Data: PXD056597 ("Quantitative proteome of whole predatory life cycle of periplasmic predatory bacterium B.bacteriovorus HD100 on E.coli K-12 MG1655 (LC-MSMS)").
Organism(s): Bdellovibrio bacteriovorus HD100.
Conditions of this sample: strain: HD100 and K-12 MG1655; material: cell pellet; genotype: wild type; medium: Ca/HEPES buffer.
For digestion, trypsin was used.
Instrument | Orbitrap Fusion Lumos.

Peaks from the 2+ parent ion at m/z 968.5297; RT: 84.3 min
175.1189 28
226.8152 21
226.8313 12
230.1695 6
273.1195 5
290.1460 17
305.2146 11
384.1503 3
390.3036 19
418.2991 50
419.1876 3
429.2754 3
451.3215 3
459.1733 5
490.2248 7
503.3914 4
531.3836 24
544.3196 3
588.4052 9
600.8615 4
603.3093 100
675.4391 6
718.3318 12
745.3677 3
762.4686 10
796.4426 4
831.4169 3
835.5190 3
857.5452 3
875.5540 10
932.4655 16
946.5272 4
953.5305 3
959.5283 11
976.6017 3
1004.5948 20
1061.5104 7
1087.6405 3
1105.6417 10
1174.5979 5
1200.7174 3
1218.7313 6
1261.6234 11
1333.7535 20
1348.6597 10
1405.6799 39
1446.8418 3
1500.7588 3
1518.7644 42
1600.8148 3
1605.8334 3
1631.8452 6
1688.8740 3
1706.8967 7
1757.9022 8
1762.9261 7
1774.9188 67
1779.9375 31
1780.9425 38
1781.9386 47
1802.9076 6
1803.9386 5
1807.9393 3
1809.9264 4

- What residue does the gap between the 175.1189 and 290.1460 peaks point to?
  Difference 115.0271, in line with aspartate (D) (residue mass 115.0269).

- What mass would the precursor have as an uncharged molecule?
  1935.045 Da; that is (m/z − 1.00728) times 2.

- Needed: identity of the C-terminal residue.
  Arginine, R.

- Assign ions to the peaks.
  m/z 175.1189: y1+ +R
m/z 290.1460: y2+ +D
m/z 419.1876: y3+ +E
m/z 490.2248: y4+ +A
m/z 603.3093: y5+ +L
m/z 718.3318: y6+ +D
m/z 831.4169: y7+ +I
m/z 932.4655: y8+ +T
m/z 1061.5104: y9+ +E
m/z 1174.5979: y10+ +L
m/z 1261.6234: y11+ +S
m/z 1348.6597: y12+ +S
m/z 1405.6799: y13+ +G
m/z 1518.7644: y14+ +L
m/z 418.2991: b1+ +(+304.21)-L
m/z 531.3836: b2+ +L
m/z 588.4052: b3+ +G
m/z 675.4391: b4+ +S
m/z 762.4686: b5+ +S
m/z 875.5540: b6+ +L
m/z 1004.5948: b7+ +E
m/z 1105.6417: b8+ +T
m/z 1218.7313: b9+ +I
m/z 1333.7535: b10+ +D
m/z 1446.8418: b11+ +L
m/z 273.1195: y2-NH3+
m/z 1500.7588: y14-H2O+
m/z 857.5452: b6-H2O+
m/z 1087.6405: b8-H2O+
m/z 1200.7174: b9-H2O+
m/z 390.3036: a1+
m/z 503.3914: a2+
m/z 976.6017: a7+
m/z 959.5283: precursor-H2O++
m/z 305.2146: intact tag

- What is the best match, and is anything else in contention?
  (+304.21)-LLGSSLETIDLAEDR, almost certain